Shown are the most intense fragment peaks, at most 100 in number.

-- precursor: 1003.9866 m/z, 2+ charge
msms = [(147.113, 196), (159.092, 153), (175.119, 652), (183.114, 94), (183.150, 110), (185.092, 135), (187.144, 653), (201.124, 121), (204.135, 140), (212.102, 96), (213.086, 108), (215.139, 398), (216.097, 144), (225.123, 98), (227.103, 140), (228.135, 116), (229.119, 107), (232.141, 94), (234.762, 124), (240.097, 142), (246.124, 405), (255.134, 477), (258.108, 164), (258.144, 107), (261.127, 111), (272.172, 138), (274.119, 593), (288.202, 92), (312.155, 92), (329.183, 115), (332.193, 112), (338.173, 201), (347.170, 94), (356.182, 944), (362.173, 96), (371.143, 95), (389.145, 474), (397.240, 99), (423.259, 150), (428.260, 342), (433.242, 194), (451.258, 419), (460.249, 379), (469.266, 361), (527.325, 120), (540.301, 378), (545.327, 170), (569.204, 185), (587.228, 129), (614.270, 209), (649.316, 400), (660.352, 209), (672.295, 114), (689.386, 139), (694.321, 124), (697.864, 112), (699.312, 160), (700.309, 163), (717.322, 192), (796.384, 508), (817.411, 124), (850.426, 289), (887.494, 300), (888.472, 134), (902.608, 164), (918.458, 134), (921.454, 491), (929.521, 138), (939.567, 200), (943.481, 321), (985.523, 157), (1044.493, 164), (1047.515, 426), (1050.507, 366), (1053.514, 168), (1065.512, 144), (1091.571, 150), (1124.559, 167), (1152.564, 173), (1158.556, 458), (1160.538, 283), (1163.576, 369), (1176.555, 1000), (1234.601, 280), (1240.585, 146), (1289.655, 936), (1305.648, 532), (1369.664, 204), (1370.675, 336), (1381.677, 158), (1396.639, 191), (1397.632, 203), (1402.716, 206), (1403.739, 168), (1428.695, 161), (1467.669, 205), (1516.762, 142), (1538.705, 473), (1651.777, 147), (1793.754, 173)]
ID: [+26.0157]-IDTIAADESFTELDLGDR
How sure: good
Modified residues: an acetaldehyde adduct on the N-terminus
Theoretical neutral mass: 2005.9480 Da
Matched intensity: 26%
Bonds covered: 12 of 17
Precursor neutral mass: 2005.959 Da
Order not fixed by the main ion series: I1-D2, D7-E8, E12-D14, G16-D17
Annotation: 356.182 is b3; 175.119 is y1; 255.134 is b2; 1538.705 is y14; 1047.515 is y9-H2O; 451.258 is b4-H2O; 460.249 is y4; 540.301 is b5; 469.266 is b4; 1467.669 is y13; 1397.632 is y12 iso1; 338.173 is b3-H2O; 1396.639 is y12; 1152.564 is y10; 258.108 is int(AAD); 1651.777 is y15; 1065.512 is y9; 918.458 is y8; 817.411 is y7; 347.170 is y3

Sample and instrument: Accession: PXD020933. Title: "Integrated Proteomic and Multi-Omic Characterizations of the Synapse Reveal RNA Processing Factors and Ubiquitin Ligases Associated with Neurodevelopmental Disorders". Species listed for the study: Homo sapiens and Mus musculus. Sample conditions: strain: hiPSC-derived induced neurons; material: induced neurons; time: 3 weeks; extract: postsynaptic density fraction. Proteolysis was carried out with trypsin. Spectra from Q Exactive, fragmentation method HCD.